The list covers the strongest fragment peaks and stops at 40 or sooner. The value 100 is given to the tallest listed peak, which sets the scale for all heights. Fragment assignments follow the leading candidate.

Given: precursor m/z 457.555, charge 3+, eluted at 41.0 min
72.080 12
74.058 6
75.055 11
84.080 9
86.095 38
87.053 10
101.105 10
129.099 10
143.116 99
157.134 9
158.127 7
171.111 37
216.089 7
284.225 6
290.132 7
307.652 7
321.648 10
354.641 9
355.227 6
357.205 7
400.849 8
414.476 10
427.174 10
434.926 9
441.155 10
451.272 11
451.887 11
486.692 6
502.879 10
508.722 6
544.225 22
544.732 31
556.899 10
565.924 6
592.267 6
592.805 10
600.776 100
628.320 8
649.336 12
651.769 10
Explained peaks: -
Potential peptides: none found

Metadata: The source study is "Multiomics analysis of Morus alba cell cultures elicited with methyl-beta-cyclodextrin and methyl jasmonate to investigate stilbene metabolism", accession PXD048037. The sample material stems from Morus alba. The sample: material: suspension culture cells; extract: total protein, phenol extraction, tryptic digest; time: 48 h. Digestion was done with trypsin. Acquisition details: instrument 6550 iFunnel Q-TOF LC/MS, fragmentation CID.